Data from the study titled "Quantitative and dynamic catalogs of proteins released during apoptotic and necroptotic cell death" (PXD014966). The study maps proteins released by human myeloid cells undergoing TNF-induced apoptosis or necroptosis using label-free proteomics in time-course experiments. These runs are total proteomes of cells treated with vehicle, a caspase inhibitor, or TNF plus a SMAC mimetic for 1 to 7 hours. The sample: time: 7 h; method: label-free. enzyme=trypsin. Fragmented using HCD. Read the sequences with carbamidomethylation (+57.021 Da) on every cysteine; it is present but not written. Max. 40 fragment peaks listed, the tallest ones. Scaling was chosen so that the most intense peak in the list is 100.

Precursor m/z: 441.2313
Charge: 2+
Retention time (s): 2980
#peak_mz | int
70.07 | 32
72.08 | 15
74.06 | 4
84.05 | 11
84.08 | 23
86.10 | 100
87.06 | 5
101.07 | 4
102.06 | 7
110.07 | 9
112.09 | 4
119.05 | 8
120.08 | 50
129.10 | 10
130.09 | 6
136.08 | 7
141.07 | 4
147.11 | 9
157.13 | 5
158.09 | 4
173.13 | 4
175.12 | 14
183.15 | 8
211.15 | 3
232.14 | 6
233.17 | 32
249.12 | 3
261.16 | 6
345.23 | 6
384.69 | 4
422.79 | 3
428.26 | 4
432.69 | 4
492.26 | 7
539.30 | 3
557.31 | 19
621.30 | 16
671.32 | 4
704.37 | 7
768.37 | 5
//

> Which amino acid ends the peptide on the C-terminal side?
R = arginine.

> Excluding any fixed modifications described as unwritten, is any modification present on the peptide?
Yes, it bears oxidation on M4.

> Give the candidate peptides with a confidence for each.
  LFEM[Oxidation]LGR - confident, 99%

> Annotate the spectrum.
175.12: y1, 232.14: y2, 345.23: y3, 492.26: y4, 621.30: y5, 768.37: y6, 384.69: y6^2+, 261.16: b2, 158.09: y1-17, 428.26: y4-64, 557.31: y5-64, 704.37: y6-64, 233.17: a2, 84.05: Imm-E-18, 86.10: Imm-L/I, 102.06: Imm-E, 112.09: Imm-R-17, 120.08: Imm-F

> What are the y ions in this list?
y1, y2, y3, y4, y5 and y6.